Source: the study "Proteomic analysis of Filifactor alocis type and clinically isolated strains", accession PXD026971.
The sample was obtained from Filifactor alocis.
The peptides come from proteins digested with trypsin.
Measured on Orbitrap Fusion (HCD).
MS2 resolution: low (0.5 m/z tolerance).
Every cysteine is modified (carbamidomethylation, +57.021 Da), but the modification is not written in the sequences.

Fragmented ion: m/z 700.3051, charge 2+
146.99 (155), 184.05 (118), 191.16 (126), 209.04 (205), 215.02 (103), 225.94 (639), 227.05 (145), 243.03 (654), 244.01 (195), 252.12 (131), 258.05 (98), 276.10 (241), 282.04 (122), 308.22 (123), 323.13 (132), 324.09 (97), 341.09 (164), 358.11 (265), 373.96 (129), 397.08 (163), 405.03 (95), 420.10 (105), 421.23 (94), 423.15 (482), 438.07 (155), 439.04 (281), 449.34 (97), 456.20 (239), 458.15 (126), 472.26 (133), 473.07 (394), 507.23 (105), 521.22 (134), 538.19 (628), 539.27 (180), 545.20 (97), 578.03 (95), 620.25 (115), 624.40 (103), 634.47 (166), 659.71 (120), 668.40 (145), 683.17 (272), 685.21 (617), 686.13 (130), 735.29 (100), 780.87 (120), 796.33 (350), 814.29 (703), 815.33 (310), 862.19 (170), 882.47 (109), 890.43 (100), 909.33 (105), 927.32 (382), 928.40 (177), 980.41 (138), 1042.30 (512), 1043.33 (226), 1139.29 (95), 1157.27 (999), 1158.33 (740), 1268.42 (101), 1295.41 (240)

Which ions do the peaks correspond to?
146.99 y1+; 276.10 y2+; 423.15 y3+; 538.19 y4+; 685.21 y5+; 814.29 y6+; 927.32 y7+; 1042.30 y8+; 1157.27 y9+; 243.03 b2+; 358.11 b3+; 473.07 b4+; 862.19 b7+; 258.05 y2-H2O+; 909.33 y7-H2O+; 1268.42 y10-NH3+; 225.94 b2-NH3+; 341.09 b3-NH3+; 215.02 a2+; 539.27 y4+ isotope; 686.13 y5+ isotope; 815.33 y6+ isotope; 928.40 y7+ isotope; 1043.33 y8+ isotope; 1158.33 y9+ isotope

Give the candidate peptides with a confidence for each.
NQDDIEFDFEK
Posterior probability: 0.99

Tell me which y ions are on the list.
y1, y2, y3, y4, y5, y6, y7, y8 and y9.

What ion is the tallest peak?
The signal at m/z 1157.27 is annotated y9+: the last 9 residues (DDIEFDFEK), charge 1+.